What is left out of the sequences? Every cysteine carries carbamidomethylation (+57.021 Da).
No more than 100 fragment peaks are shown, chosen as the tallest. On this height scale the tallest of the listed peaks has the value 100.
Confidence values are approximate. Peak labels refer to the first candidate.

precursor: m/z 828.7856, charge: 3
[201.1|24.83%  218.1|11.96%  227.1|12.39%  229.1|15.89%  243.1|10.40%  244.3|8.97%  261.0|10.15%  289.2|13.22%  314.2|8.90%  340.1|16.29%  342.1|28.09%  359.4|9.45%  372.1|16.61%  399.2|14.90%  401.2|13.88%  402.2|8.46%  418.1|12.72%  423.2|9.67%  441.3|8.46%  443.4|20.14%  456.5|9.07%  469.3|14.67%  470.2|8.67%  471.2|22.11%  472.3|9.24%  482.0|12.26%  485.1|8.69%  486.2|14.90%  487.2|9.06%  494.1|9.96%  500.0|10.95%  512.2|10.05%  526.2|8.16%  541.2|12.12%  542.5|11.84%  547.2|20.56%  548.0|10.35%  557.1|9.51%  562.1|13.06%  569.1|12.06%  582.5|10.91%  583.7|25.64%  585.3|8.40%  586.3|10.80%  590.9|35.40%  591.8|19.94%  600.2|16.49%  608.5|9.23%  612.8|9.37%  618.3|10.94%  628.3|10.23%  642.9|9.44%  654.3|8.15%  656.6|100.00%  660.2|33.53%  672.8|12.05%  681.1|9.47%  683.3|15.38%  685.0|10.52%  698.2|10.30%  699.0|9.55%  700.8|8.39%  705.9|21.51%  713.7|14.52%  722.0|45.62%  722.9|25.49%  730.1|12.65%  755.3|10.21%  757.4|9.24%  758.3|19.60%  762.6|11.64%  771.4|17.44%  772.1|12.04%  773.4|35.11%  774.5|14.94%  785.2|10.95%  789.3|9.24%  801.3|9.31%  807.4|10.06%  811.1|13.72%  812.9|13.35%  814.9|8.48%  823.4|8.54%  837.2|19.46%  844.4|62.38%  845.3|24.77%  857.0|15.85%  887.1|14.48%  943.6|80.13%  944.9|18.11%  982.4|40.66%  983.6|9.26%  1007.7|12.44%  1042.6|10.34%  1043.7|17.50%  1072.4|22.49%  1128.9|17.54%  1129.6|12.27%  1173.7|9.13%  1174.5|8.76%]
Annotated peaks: 218.1 -> y2+, 289.2 -> y3+, 418.1 -> y4+, 547.2 -> y5+, 660.2 -> y6+, 773.4 -> y7+, 844.4 -> y8+, 943.6 -> y9+, 1042.6 -> y10+, 1173.7 -> y11+, 837.2 -> y15++, 1007.7 -> y18++, 1128.9 -> y20++, 229.1 -> b2+, 342.1 -> b3+, 471.2 -> b4+, 600.2 -> b5+, 656.6 -> b11++, 722.0 -> b12++, 771.4 -> b13++, 401.2 -> y4-NH3+, 314.2 -> a3+, 201.1 -> a2+ or y2-NH3+, 472.3 -> b4+ 13C, 774.5 -> y7+ 13C, 845.3 -> y8+ 13C
What it could be:
1) MPIEELVK(+70.04)TAEMVVAIIEEAAK, 0.85
2) anything else, 0.15
Modifications: butyrylation on K8
Calculated monoisotopic mass: 2483.3267 Da
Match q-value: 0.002
From protein: Uncharacterized protein YqjE (yqjE, P54542)
Taxon: Bacillus subtilis

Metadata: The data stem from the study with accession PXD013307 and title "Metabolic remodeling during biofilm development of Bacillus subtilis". The sample was prepared from Bacillus subtilis subsp. subtilis NCIB 3610 = ATCC 6051 = DSM 10. Recorded for this sample: strain: NCIB 3610; material: pellicle biofilm cells; time: 28 h. Digest: trypsin. Note that fragmentation was by HCD. MS2 resolution: low (0.5 m/z tolerance).